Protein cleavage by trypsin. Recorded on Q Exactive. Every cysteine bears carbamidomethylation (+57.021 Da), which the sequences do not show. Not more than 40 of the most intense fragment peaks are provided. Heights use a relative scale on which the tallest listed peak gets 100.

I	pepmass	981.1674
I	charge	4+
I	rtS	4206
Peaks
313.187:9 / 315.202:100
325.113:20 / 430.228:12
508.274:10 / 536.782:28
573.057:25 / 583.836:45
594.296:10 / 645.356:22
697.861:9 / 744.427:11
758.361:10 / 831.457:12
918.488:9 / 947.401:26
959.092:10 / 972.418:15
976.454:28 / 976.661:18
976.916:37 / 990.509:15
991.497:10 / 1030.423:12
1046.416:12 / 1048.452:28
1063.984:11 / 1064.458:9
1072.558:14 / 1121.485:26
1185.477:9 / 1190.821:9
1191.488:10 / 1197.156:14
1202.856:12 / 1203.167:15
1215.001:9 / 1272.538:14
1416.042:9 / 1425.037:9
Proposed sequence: DASEASKEETPSENGM(+15.99)NN(+0.98)GDHEVASEDGPSSVSKDPAK selected as M+2
Conf.: tentative
Alternatives: DASEASKEETPSEN(+0.98)GM(+15.99)NNGDHEVASEDGPSSVSKDPAK selected as M+2, speculative; DASEASKEETPSENGM(+15.99)N(+0.98)NGDHEVASEDGPSSVSKDPAK selected as M+2, speculative
Neutral mass: 3920.640 Da (M+2 peak)
Fragment annotation (best match):
y3	315.20
y4	430.23
y6	645.36
y7	744.43
y8	831.46
y9	918.49
y10++	508.27
y11	1072.56
y11++	536.78
y12++	594.30
y21++	1063.98
b9	947.40
b10	1048.45
b30+++	1030.42
b27-NH3++	1416.04